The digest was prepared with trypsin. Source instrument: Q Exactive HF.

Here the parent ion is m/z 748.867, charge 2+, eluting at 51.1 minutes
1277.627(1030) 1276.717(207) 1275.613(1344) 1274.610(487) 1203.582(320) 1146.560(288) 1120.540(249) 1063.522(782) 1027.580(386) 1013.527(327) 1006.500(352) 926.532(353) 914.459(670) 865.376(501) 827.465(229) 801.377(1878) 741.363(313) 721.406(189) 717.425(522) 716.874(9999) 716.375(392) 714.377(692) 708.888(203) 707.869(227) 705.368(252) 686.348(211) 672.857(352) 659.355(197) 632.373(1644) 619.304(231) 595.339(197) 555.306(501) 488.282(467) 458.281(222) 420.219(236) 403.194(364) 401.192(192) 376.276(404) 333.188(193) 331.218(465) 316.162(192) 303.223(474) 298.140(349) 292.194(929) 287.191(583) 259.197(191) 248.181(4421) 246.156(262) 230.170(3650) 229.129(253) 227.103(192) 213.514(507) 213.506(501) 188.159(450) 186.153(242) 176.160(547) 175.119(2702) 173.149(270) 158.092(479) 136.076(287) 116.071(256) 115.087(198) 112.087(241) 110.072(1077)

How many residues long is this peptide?
A total of 13 residues.

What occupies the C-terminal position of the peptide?
R = arginine.

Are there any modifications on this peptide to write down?
Yes, it has a TMT 6/10/11-plex tag on the N-terminus and oxidation on M2.

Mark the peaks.
* 175.119 = y1
* 246.156 = y2
* 333.188 = y3
* 420.219 = y4
* 632.373 = y6
* 1006.500 = y10
* 1063.522 = y11
* 287.191 = b1
* 619.304 = b5
* 865.376 = b7
* 158.092 = y1-NH3
* 229.129 = y2-NH3
* 316.162 = y3-NH3
* 403.194 = y4-NH3
* 555.306 = b5-CH4SO
* 686.348 = b6-CH4SO
* 801.377 = b7-CH4SO
* 914.459 = b8-CH4SO
* 1013.527 = b9-CH4SO
* 1146.560 = b10-H2O
* 259.197 = a1
* 716.874 = prec-CH4SO++
* 112.087 = Imm-R-NH3
* 230.170 = intact tag

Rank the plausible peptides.
(tmt)-GM(ox)GGAMDLVSSAR
Confidence: very high, 99%

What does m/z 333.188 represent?
mz=333.188; ion=y3; description=the last 3 residues (SAR), charge 1+